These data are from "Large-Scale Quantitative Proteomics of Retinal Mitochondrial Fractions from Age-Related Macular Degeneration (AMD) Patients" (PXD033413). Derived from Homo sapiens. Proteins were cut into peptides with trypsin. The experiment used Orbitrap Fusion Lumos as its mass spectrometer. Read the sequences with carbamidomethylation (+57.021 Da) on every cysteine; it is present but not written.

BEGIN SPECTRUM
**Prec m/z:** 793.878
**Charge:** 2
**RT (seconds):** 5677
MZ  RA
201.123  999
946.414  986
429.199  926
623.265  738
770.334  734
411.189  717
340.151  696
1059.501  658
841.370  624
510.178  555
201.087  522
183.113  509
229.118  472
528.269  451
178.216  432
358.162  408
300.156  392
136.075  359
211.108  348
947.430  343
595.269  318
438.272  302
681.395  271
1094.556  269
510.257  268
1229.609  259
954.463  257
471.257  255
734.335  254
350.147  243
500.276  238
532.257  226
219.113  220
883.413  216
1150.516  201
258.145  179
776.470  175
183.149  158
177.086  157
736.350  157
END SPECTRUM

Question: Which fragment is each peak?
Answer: y(2) = 177.086, int. EA = 201.087, a(2) = 201.123, b(2)-H2O = 211.108, int. FA = 219.113, b(2) = 229.118, int. VEA = 300.156, b(3)-H2O = 340.151, int. PDH = 350.147, b(3) = 358.162, b(4)-H2O = 411.189, b(4) = 429.199, a(5) = 500.276, int. PDHC = 510.178, b(5)-H2O = 510.257, b(5) = 528.269, int. PDHCI = 623.265, y(6) = 734.335, int. PDHCIF = 770.334, y(8) = 946.414, y(9) = 1059.501, b(10) = 1150.516, y(11) = 1229.609

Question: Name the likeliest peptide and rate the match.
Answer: EVEAVIPDHCIFAS, 99%

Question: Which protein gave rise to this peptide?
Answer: Trifunctional enzyme subunit alpha, mitochondrial (HADHA, P40939), residues 461 to 474.

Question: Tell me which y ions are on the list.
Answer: y2, y6, y8, y9 and y11.